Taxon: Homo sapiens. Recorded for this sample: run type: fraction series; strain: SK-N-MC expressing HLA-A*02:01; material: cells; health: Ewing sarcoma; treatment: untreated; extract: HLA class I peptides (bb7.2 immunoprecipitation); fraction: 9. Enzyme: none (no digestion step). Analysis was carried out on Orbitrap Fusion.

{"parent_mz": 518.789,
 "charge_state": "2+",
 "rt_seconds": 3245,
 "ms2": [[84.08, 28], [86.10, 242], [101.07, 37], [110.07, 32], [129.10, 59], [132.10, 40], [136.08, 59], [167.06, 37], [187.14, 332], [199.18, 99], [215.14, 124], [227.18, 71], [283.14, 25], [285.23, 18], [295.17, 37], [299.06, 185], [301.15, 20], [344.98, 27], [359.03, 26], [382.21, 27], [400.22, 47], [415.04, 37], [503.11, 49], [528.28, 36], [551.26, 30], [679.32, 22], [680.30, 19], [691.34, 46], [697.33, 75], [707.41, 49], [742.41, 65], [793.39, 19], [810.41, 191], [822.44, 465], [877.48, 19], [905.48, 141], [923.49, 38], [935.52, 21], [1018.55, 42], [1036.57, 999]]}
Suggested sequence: TLDGKVQYL
Confidence: very strong
Calculated mass: 1035.5601 Da; Matched intensity: 69%; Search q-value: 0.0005; Taxon: Homo sapiens; Precursor neutral mass: 1035.563 Da; Residues whose order the peaks leave open: G4-Q7
Peak annotations:
immonium K-17 84.08
immonium L/I 86.10
immonium Q 101.07
y1 132.10
immonium Y 136.08
a2 187.14
b2 215.14
y2 295.17
int DGK 301.15
int DGKV 400.22
y6 707.41
b7 742.41
y7 822.44
a8 877.48
b8 905.48
y8 935.52
parent 1036.57